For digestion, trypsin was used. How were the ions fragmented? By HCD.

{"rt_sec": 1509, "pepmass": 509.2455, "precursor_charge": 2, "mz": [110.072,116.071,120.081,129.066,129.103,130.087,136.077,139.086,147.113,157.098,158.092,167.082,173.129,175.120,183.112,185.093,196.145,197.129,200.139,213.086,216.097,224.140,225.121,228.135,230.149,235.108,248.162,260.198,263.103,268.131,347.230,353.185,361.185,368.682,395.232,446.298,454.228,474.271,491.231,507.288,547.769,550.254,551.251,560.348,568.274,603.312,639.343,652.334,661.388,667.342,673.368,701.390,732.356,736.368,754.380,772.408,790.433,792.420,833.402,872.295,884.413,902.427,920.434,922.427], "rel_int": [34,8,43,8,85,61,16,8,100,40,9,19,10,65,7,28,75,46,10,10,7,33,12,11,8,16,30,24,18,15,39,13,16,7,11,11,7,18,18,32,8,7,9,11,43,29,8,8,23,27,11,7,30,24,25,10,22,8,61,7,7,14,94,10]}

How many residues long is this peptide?
9 residues long.

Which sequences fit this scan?
1) PSTEEIADR [confident, 99%]

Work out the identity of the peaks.
  175.120 y1
  361.185 y3
  474.271 y4
  603.312 y5
  732.356 y6
  833.402 y7
  920.434 y8
  185.093 b2
  158.092 y1-NH3
  902.427 y8-H2O
  167.082 b2-H2O
  268.131 b3-H2O
  157.098 a2

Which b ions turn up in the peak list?
b2.

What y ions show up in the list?
y1, y3, y4, y5, y6, y7 and y8.

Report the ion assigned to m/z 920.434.
m/z 920.434 is labelled y8, which refers to the last 8 residues (STEEIADR), charge 1+.

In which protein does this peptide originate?
5-methyltetrahydropteroyltriglutamate--homocysteine S-methyltransferase (CFC21_060102, A0A9R1GQT6), residues 767 to 775 (not unique: other genes encoding it, 2).